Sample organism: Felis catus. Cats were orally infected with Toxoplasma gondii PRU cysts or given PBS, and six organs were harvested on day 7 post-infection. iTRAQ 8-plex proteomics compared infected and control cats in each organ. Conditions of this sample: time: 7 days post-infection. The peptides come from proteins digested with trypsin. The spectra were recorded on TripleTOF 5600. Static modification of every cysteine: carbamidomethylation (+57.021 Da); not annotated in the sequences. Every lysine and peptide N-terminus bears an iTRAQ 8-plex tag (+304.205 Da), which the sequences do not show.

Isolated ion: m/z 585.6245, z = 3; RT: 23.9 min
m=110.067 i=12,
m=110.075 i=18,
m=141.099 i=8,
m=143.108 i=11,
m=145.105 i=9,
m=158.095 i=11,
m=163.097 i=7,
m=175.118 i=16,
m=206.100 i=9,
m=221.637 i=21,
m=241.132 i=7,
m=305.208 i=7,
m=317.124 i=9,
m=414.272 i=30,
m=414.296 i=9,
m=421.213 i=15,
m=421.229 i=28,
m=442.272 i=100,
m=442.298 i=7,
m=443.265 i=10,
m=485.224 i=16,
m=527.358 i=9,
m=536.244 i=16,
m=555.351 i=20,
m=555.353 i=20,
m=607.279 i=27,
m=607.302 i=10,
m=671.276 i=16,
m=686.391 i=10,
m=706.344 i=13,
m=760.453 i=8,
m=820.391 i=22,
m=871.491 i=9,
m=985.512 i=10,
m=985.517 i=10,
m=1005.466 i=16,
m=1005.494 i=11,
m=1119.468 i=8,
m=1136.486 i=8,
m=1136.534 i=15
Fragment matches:
158.095,y1-NH3+
175.118,y1+
221.637,b1++
317.124,int. MGQ
414.272,a1+
442.272,b1+
485.224,y3+
527.358,a2+
536.244,y4-CH4SO+
555.353,b2+
607.279,y5-CH4SO+
671.276,y5+
686.391,b3+
706.344,y6-CH4SO+
820.391,y7-CH4SO+
871.491,b5+
985.517,b6+
1005.466,y9-CH4SO+
Candidates:
1. HIMGQNVADYM(+15.99)R [99%]
Mods: oxidation on M11; Error: -1.7 ppm; Intensity explained: 60%; Backbone bonds with an ion: 8 of 11; Protein match: Large ribosomal subunit protein uL18 (RPL5, A0ABI7XNL3); Organism: Felis catus